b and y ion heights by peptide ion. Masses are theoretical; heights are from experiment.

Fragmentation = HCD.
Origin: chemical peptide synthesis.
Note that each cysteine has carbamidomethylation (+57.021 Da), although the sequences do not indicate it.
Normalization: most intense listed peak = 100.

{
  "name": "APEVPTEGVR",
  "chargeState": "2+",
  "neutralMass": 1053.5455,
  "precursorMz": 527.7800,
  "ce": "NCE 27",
  "mz": [169.10, 175.12, 274.19, 298.14, 329.68, 331.21, 379.21, 397.21, 443.74, 460.25, 492.26, 494.26, 561.30, 658.35, 724.35, 757.42, 880.44, 886.46, 983.52],
  "height": [11, 1, 1, 30, 9, 3, 2, 23, 1, 1, 42, 1, 2, 100, 1, 14, 1, 16, 1],
  "ion": ["b2", "y1", "y2", "b3", "y6^2", "y3", "y7^2", "b4", "y8^2", "y4", "y9^2", "b5", "y5", "y6", "b7", "y7", "b9", "y8", "y9"]
}

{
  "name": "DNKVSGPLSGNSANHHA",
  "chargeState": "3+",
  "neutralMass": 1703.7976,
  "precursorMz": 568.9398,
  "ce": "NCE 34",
  "mz": [227.11, 230.08, 239.61, 275.13, 301.15, 318.65, 349.68, 358.17, 364.17, 375.67, 404.18, 406.22, 447.69, 449.74, 457.24, 478.22, 504.24, 544.27, 549.25, 552.76, 578.78, 581.27, 601.29, 624.79, 636.28, 674.32, 698.35, 738.37, 750.33, 807.35, 811.43, 894.38, 898.46, 955.48, 1007.47, 1069.53, 1104.52, 1161.54, 1248.57],
  "height": [47, 15, 3, 14, 3, 20, 31, 15, 27, 13, 20, 5, 29, 5, 33, 25, 2, 16, 34, 28, 2, 25, 100, 26, 41, 14, 4, 8, 21, 44, 11, 58, 3, 3, 9, 1, 1, 1, 1],
  "ion": ["y2", "b2", "y4^2", "y5^2", "b6^2", "y6^2", "b7^2", "b3", "y3", "y7^2", "y8^2", "b8^2", "y9^2", "b9^2", "b4", "y4", "y10^2", "b5", "y5", "y11^2", "b12^2", "y12^2", "b6", "y13^2", "y6", "y14^2", "b7", "y15^2", "y7", "y8", "b8", "y9", "b9", "b10", "y10", "b11", "y11", "y12", "y13"]
}

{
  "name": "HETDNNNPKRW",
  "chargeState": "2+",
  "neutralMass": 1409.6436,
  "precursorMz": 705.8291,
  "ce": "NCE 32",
  "mz": [267.11, 483.18, 586.35, 711.27, 928.47, 1043.50, 1144.55, 1273.59],
  "height": [93, 16, 29, 20, 31, 18, 100, 45],
  "ion": ["b2", "b4", "y4", "b6", "y7", "y8", "y9", "y10"]
}

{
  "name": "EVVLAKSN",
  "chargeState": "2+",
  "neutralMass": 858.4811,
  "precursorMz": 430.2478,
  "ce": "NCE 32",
  "mz": [133.06, 220.09, 229.12, 348.19, 419.22, 532.31, 631.38],
  "height": [5, 7, 37, 64, 100, 68, 36],
  "ion": ["y1", "y2", "b2", "y3", "y4", "y5", "y6"]
}

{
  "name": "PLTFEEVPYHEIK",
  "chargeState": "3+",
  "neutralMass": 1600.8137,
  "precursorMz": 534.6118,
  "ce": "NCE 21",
  "mz": [147.11, 211.14, 260.20, 393.71, 443.25, 645.82, 689.36, 696.35, 717.35, 752.89, 786.41, 816.41],
  "height": [14, 31, 20, 85, 35, 14, 16, 78, 68, 21, 100, 24],
  "ion": ["y1", "b2", "y2", "y6^2", "y7^2", "y10^2", "y5", "y11^2", "b6", "y12^2", "y6", "b7"]
}

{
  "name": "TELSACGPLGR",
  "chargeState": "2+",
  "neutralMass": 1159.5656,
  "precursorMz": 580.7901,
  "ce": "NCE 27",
  "mz": [175.12, 231.10, 232.14, 330.17, 344.18, 345.22, 365.69, 409.20, 431.21, 442.28, 465.74, 499.30, 502.25, 530.27, 659.33, 662.28, 719.30, 730.37, 817.40, 930.48, 1059.53],
  "height": [2, 97, 10, 3, 19, 1, 5, 3, 7, 11, 23, 35, 3, 2, 49, 1, 1, 46, 100, 76, 2],
  "ion": ["y1", "b2", "y2", "y6^2", "b3", "y3", "y7^2", "y8^2", "b4", "y4", "y9^2", "y5", "b5", "y10^2", "y6", "b6", "b7", "y7", "y8", "y9", "y10"]
}

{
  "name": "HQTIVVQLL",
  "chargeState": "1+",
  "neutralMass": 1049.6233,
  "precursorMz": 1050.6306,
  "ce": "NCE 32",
  "mz": [266.12, 367.17, 480.26, 579.32, 678.39, 806.45, 919.54],
  "height": [72, 58, 70, 100, 56, 47, 23],
  "ion": ["b2", "b3", "b4", "b5", "b6", "b7", "b8"]
}

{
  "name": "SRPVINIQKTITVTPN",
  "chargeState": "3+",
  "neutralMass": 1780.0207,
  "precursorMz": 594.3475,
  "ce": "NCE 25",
  "mz": [133.06, 230.11, 244.14, 331.16, 440.26, 531.28, 553.35, 569.34, 625.88, 667.39, 676.41, 725.94, 776.46, 780.47, 908.53, 1036.63, 1137.67],
  "height": [7, 100, 6, 14, 2, 1, 5, 3, 4, 10, 5, 11, 28, 6, 7, 1, 1],
  "ion": ["y1", "y2", "b2", "y3", "b4", "y5", "b5", "b10^2", "b11^2", "b6", "b12^2", "b13^2", "b14^2", "b7", "b8", "b9", "b10"]
}

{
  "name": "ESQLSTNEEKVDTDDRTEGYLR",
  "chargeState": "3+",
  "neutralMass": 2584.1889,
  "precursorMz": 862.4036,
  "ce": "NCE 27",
  "mz": [175.12, 345.14, 505.26, 508.29, 613.29, 670.81, 784.39, 970.45, 1020.98, 1064.49, 1121.04],
  "height": [10, 25, 41, 9, 28, 10, 19, 25, 32, 100, 29],
  "ion": ["y1", "b3", "y8^2", "y4", "y10^2", "y11^2", "y13^2", "y16^2", "y17^2", "y18^2", "y19^2"]
}